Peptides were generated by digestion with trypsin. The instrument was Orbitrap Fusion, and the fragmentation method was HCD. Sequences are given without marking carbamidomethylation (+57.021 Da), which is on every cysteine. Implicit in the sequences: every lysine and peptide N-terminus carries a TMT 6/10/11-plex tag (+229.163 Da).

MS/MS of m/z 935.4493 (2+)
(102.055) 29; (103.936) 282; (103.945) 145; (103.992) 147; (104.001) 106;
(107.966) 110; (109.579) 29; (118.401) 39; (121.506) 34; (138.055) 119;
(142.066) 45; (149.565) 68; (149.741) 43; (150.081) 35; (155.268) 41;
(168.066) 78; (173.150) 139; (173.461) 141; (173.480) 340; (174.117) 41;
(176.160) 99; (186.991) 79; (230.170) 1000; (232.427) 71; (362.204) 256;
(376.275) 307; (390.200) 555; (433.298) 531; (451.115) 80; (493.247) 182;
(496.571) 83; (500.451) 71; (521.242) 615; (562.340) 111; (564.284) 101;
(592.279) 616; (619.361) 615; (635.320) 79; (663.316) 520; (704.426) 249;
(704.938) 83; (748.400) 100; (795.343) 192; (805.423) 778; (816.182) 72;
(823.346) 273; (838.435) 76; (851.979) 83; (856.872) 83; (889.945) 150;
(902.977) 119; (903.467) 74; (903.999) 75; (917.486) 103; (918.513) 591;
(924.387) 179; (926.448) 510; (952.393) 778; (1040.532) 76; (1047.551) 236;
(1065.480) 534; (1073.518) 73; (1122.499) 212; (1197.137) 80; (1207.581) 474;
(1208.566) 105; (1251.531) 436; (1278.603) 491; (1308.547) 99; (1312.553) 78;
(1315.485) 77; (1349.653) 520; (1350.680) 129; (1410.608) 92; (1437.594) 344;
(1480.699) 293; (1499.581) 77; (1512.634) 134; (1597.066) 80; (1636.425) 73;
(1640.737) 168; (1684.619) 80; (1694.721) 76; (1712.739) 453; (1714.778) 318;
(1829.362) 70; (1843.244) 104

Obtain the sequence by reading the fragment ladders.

In neutral form, the 2+ precursor at m/z 935.4493 has a mass of 1868.884 Da.

y ladder as read from the C-terminus, with water plus a proton (19.018) as the base:
y1 376.275: +357.257 = K(+229.16)
y2 433.298: +57.023 = G
y3 562.340: +129.042 = E
y4 619.361: +57.021 = G
y5 748.400: +129.039 = E
y6 805.423: +57.023 = G
y7 918.513: +113.090 = L/I
y8 1047.551: +129.038 = E
y9 1207.581: +160.030 = C(+57.02)
y10 1278.603: +71.022 = A
y11 1349.653: +71.050 = A
y12 1480.699: +131.046 = M
Spacing between the final y ion and MH+: 389.19 = C(+57.02) with the terminal +229.16

b series, read from the N-terminus, beginning at a proton (1.007):
b1 390.200: +389.193 = C(+57.02) with the terminal +229.16
b2 521.242: +131.042 = M
b3 592.279: +71.037 = A
b4 663.316: +71.037 = A
b5 823.346: +160.030 = C(+57.02)
b6 952.393: +129.047 = E
b7 1065.480: +113.087 = L/I
b8 1122.499: +57.019 = G
b9 1251.531: +129.032 = E
b10 1308.547: +57.016 = G
b11 1437.594: +129.047 = E
Interval from the last b ion to the full peptide (MH+ less H2O): 414.29 = a gap (could be G + K(+229.16), in either order)

The peptide assignment is CMAACELGEGEGK, for which the calculated mass is 1868.884 Da. The steps do not tell L from I, so the letters chosen there are not shown by the ladders.

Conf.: 99%
Labelled peaks:
| m/z | ion |
|---|---|
| 102.06 | Imm-E |
| 230.17 | cleaved tag |
| 362.20 | a1 |
| 376.28 | y1 |
| 390.20 | b1 |
| 433.30 | y2 |
| 493.25 | a2 |
| 521.24 | b2 |
| 562.34 | y3 |
| 564.28 | a3 |
| 592.28 | b3 |
| 619.36 | y4 |
| 635.32 | a4 |
| 663.32 | b4 |
| 748.40 | y5 |
| 805.42 | y6 |
| 823.35 | b5 |
| 918.51 | y7 |
| 924.39 | a6 |
| 926.45 | prec-H2O²⁺ |
| 952.39 | b6 |
| 1047.55 | y8 |
| 1065.48 | b7 |
| 1122.50 | b8 |
| 1207.58 | y9 |
| 1251.53 | b9 |
| 1278.60 | y10 |
| 1308.55 | b10 |
| 1349.65 | y11 |
| 1437.59 | b11 |
| 1480.70 | y12 |